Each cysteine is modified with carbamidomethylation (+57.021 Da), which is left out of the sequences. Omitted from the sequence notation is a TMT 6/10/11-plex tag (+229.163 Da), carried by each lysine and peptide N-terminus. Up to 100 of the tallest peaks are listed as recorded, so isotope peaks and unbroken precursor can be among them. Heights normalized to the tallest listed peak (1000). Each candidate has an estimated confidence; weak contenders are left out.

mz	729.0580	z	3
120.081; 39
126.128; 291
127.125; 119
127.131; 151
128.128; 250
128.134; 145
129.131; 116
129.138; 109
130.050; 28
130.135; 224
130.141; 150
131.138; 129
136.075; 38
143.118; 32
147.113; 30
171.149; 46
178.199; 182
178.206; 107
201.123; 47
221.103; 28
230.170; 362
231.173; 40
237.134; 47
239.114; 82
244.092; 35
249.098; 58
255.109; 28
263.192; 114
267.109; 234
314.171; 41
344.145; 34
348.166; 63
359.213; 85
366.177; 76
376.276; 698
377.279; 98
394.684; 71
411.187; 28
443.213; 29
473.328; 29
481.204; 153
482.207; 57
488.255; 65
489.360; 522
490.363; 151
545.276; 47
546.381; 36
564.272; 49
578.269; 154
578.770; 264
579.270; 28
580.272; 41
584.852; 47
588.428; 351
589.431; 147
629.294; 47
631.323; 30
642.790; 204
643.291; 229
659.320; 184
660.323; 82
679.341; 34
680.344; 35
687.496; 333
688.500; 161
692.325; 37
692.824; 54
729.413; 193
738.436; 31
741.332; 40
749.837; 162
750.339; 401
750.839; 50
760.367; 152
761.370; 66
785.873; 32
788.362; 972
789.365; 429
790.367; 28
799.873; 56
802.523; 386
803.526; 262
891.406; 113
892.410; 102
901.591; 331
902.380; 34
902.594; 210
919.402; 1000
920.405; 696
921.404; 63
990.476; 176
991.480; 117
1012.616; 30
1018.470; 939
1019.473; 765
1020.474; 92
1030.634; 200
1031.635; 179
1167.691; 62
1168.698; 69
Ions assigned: 376.28 y1, 489.36 y2, 588.43 y3, 687.50 y4, 802.52 y5, 901.59 y6, 1030.63 y7, 1167.69 y8, 359.21 b1, 488.26 b2, 545.28 b3, 659.32 b4, 788.36 b5, 919.40 b6, 1018.47 b7, 578.27 b8++, 642.79 b9++, 692.33 b10++, 749.84 b11++, 1012.62 y7-H2O, 902.38 b6-NH3, 631.32 a4, 760.37 a5, 891.41 a6, 990.48 a7, 237.13 int VH, 239.11 int HE-CO, 244.09 int NE, 249.10 int HE-H2O, 267.11 int HE, 314.17 int VDV, 344.15 int EVD, 348.17 int VHE-H2O, 366.18 int VHE, 443.21 int EVDV, 481.20 int HEVD, 230.17 intact tag, 126.13 reporter, 127.13 reporter, 127.13 reporter, 128.13 reporter, 128.13 reporter, 129.13 reporter, 129.14 reporter, 130.14 reporter, 130.14 reporter, 131.14 reporter, 231.17 intact tag isotope, 377.28 y1 isotope, 482.21 int HEVD isotope, 490.36 y2 isotope, 589.43 y3 isotope, 643.29 b9++ isotope, 660.32 b4 isotope, 688.50 y4 isotope, 692.82 b10++ isotope, 761.37 a5 isotope, 789.37 b5 isotope, 790.37 b5 2nd isotope, 803.53 y5 isotope, 892.41 a6 isotope, 902.59 y6 isotope, 920.41 b6 isotope, 921.40 b6 2nd isotope, 991.48 a7 isotope, 1019.47 b7 isotope, 1020.47 b7 2nd isotope, 1031.64 y7 isotope, 1168.70 y8 isotope
Proposed peptide: EEGNEMVHEVDVVIK
Confidence in the match: confident
Modified residues: only the fixed ones | Elemental formula: C89[13C]8H159N21[15N]2O31S | Calculated mass: 2184.1502 Da | Precursor mass error: +0.9 ppm | Bond coverage: 14 of 14 | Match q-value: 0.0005 | From protein: Coagulation factor X (F10, O88947) | Protein positions: 293-307 | Measured neutral mass: 2184.152 Da | Residues whose order the peaks leave open: none

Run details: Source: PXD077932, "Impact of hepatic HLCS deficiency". This sample is of Mus musculus origin. Recorded for this sample: run type: fraction series; material: liver; genotype: Hlcs floxed; time: 24 h fasted; tmt mix: eGFP-injected control and iCre-injected Hlcs liver knockout; fraction: 22. Protease used: trypsin. Fragment spectra were generated by HCD and measured on Orbitrap Fusion Lumos.